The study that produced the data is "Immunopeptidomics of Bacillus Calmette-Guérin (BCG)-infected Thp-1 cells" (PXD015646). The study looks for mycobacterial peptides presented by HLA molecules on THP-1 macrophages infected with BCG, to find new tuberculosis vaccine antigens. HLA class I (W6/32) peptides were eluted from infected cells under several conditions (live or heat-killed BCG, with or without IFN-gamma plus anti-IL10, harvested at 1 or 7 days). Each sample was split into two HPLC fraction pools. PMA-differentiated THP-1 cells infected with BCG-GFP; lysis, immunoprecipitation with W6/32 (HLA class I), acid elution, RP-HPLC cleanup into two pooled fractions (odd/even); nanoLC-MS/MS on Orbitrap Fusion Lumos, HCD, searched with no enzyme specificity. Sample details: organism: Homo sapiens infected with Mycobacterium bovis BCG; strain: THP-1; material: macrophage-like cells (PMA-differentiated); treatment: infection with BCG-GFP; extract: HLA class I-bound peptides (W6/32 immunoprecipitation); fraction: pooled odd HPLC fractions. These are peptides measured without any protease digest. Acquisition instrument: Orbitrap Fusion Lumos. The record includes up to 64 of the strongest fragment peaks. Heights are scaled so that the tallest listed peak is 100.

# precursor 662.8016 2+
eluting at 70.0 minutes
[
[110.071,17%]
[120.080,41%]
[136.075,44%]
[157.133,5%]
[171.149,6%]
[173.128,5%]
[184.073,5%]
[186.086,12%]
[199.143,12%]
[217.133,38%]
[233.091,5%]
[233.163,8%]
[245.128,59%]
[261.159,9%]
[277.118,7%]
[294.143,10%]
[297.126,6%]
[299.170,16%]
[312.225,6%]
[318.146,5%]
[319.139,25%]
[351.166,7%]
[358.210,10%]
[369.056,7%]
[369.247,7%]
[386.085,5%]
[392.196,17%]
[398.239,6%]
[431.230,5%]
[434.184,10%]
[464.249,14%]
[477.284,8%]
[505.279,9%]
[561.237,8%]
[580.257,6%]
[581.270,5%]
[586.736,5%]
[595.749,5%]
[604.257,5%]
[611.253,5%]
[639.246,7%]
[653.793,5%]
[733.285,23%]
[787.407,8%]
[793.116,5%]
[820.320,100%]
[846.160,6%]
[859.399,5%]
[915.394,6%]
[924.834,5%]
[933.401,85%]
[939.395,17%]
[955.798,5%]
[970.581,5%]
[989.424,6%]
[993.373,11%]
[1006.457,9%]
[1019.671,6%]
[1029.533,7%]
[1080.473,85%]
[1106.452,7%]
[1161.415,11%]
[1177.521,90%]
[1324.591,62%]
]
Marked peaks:
m/z 319.139: y2
m/z 561.237: y4
m/z 733.285: y6
m/z 820.320: y7
m/z 933.401: y8
m/z 1080.473: y9
m/z 1177.521: y10
m/z 245.128: b2
m/z 392.196: b3
m/z 505.279: b4
m/z 1006.457: b9
m/z 915.394: y8-18
m/z 580.257: y10-18(2+)
m/z 989.424: b9-17
m/z 217.133: a2
m/z 477.284: a4
m/z 653.793: p-18(2+)
m/z 1324.591: p
m/z 233.163: internal FL-28
m/z 261.159: internal FL
m/z 358.210: internal PFL
m/z 110.071: H immonium
m/z 120.080: F immonium
m/z 136.075: Y immonium
Rank 1: FPFLSGDNQHY
Estimated confidence: confident
Runners-up: n/a
Mods: none
Molecular formula: C62H81N15O18
Share of listed intensity explained: 73%
Bond coverage: 7 of 10
Order not fixed by the main ion series: G6-D7, N8-Q9, H10-Y11